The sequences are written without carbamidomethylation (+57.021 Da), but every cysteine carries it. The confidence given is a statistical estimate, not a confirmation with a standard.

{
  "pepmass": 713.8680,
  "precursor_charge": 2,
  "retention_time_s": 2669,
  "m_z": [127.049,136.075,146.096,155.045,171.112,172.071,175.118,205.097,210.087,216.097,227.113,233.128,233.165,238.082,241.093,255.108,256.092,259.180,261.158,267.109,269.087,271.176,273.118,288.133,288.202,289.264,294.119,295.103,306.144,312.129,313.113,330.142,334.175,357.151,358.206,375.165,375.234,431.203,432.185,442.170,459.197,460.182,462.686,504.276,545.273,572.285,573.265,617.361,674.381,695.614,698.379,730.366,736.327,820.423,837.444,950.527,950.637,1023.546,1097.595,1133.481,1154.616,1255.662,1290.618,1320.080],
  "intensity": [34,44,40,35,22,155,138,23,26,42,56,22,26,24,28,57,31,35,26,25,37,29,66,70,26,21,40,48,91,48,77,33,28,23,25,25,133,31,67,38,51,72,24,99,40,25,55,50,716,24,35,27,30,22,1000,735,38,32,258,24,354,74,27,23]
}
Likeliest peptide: GNTGFLYGLESIR (0.99)
Precursor mass error: -2.6 ppm
Matched intensity: 84%
Bond coverage: 11 of 12
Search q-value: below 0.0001
Source protein: beta-N-acetylhexosaminidase (Fjoh_2039, A5FIA4)
Organism: Flavobacterium johnsoniae
Fragment ions: 136.075 (imm Y), 155.045 (b2-NH3), 171.112 (GL internal), 172.071 (b2), 175.118 (y1), 205.097 (GF internal), 216.097 (NT internal), 233.165 (FL-CO internal), 255.108 (b3-H2O), 256.092 (b3-NH3), 261.158 (FL internal), 271.176 (y2-NH3), 273.118 (b3), 288.133 (TGF-H2O internal), 288.202 (y2), 306.144 (TGF internal), 312.129 (b4-H2O), 313.113 (b4-NH3), 330.142 (b4), 334.175 (LYG internal), 358.206 (y3-NH3), 375.234 (y3), 459.197 (b5-H2O), 460.182 (b5-NH3), 504.276 (y4), 572.285 (b6-H2O), 573.265 (b6-NH3), 617.361 (y5), 674.381 (y6), 736.327 (b7-NH3), 820.423 (y7-NH3), 837.444 (y7), 950.527 (y8), 1097.595 (y9), 1154.616 (y10), 1255.662 (y11)

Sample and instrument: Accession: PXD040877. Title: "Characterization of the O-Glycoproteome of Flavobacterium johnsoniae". The origin of the sample is Flavobacterium johnsoniae UW101. The proteins had been digested by trypsin. Acquisition instrument: Orbitrap Fusion Lumos.